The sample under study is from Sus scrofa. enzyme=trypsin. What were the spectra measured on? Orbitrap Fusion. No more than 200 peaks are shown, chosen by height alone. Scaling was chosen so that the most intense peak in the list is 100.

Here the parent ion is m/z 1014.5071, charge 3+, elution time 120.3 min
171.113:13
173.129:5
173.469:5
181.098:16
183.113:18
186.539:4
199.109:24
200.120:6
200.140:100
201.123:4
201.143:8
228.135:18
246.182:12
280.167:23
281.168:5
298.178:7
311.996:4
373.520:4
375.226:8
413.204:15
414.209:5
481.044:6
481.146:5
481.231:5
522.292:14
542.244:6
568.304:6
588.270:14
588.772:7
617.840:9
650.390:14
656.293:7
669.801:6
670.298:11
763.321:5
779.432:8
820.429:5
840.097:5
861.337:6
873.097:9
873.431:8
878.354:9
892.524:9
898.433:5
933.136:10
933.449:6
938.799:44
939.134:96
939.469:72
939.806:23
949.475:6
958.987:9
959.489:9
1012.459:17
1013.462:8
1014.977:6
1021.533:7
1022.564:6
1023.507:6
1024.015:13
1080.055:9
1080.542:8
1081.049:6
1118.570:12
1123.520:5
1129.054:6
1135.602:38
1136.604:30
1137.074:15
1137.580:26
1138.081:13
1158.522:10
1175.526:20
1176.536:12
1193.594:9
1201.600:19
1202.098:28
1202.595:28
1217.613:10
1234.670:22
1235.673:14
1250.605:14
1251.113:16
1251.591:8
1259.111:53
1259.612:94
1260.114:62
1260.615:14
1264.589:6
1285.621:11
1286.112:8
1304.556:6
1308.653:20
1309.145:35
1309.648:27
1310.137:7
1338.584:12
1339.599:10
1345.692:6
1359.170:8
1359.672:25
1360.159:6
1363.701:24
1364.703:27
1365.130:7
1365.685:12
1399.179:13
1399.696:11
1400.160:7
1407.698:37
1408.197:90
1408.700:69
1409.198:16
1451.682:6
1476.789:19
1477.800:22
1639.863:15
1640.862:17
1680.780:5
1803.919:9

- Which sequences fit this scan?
  NIPTVN[Deamidated]ENLENYYLEVNELEKFEVK (95%)

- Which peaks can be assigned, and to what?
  [(246.182, "y2"), (375.226, "y3"), (522.292, "y4"), (650.390, "y5"), (779.432, "y6"), (892.524, "y7"), (1135.602, "y9"), (568.304, "y9^2+"), (1234.670, "y10"), (617.840, "y10^2+"), (1363.701, "y11"), (1476.789, "y12"), (1639.863, "y13"), (820.429, "y13^2+"), (958.987, "y15^2+"), (1023.507, "y16^2+"), (1080.055, "y17^2+"), (1137.074, "y18^2+"), (1201.600, "y19^2+"), (1259.111, "y20^2+"), (1308.653, "y21^2+"), (1359.170, "y22^2+"), (1407.698, "y23^2+"), (938.799, "y23^3+"), (228.135, "b2"), (1118.570, "y9-NH3"), (1345.692, "y11-H2O"), (1250.605, "y20-NH3^2+"), (1399.179, "y23-NH3^2+"), (200.140, "a2"), (280.167, "int. PTV-H2O"), (298.178, "int. PTV"), (413.204, "int. PTVN[Deamidated]"), (542.244, "int. PTVN[Deamidated]E"), (656.293, "int. PTVN[Deamidated]EN"), (201.143, "a2 isotope"), (281.168, "int. PTV-H2O isotope"), (414.209, "int. PTVN[Deamidated] isotope"), (939.134, "y23^3+ isotope"), (939.469, "y23^3+ 2nd isotope"), (939.806, "y23^3+ 3rd isotope"), (959.489, "y15^2+ isotope"), (1024.015, "y16^2+ isotope"), (1136.604, "y9 isotope"), (1137.580, "y18^2+ isotope"), (1138.081, "y18^2+ 2nd isotope"), (1202.098, "y19^2+ isotope"), (1202.595, "y19^2+ 2nd isotope"), (1235.673, "y10 isotope"), (1251.113, "y20-NH3^2+ isotope"), (1259.612, "y20^2+ isotope"), (1260.114, "y20^2+ 2nd isotope"), (1260.615, "y20^2+ 3rd isotope"), (1309.145, "y21^2+ isotope"), (1309.648, "y21^2+ 2nd isotope"), (1359.672, "y22^2+ isotope"), (1364.703, "y11 isotope"), (1408.197, "y23^2+ isotope"), (1408.700, "y23^2+ 2nd isotope"), (1409.198, "y23^2+ 3rd isotope"), (1477.800, "y12 isotope"), (1640.862, "y13 isotope")]